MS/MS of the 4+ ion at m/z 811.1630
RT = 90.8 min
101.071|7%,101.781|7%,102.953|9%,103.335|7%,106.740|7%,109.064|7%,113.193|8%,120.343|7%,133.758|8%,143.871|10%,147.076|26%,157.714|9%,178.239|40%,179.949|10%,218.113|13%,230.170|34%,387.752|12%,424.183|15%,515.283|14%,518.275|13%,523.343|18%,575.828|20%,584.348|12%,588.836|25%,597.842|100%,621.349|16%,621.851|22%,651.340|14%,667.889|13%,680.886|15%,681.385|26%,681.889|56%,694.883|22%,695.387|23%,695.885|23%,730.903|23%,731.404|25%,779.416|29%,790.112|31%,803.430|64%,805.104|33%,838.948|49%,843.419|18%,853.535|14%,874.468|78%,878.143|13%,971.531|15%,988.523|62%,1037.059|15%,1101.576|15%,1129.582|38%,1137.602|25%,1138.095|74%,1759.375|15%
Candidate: (+229.16)-ALRPGQPGSTPAQDAALDPDPNPGSSPVTAQ - 90%
Mods: a TMT 6/10/11-plex tag on the N-terminus
Monoisotopic mass: 3240.6214 Da
Intensity explained: 44%
Bonds covered: 11 of 30
Protein match: 11-beta-hydroxysteroid dehydrogenase type 2 (HSD11B2, A0ABI7W842)
Location: 375-405
Species: Felis catus
Order not shown by the fragments: A1-T10, P11-A12, Q13-D14, L17-D18, D20-N22, P23-S26, P27-T29
Ions assigned:
101.071|7% (imm Q),101.781|7% (?),102.953|9% (?),103.335|7% (?),106.740|7% (?),109.064|7% (?),113.193|8% (?),120.343|7% (?),133.758|8% (?),143.871|10% (?),147.076|26% (y1),157.714|9% (?),178.239|40% (?),179.949|10% (?),218.113|13% (y2),230.170|34% (tag ion),387.752|12% (?),424.183|15% (internal-PDPN),515.283|14% (y5),518.275|13% (?),523.343|18% (?),575.828|20% (?),584.348|12% (?),588.836|25% (b10-H2O 2+),597.842|100% (b10 2+),621.349|16% (?),621.851|22% (?),651.340|14% (?),667.889|13% (?),680.886|15% (?),681.385|26% (?),681.889|56% (b12 2+),694.883|22% (?),695.387|23% (?),695.885|23% (?),730.903|23% (?),731.404|25% (?),779.416|29% (?),790.112|31% (?),803.430|64% (b14 2+),805.104|33% (?),838.948|49% (b15 2+),843.419|18% (y9),853.535|14% (?),874.468|78% (b16 2+),878.143|13% (?),971.531|15% (?),988.523|62% (b18 2+),1037.059|15% (b19 2+),1101.576|15% (?),1129.582|38% (?),1137.602|25% (?),1138.095|74% (?),1759.375|15% (?)

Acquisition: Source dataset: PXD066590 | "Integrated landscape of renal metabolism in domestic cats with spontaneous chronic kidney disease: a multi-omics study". The sample analysed here came from Felis catus. Conditions of this sample: material: kidney medulla. The sample was digested using trypsin. Source instrument: Orbitrap Fusion Lumos.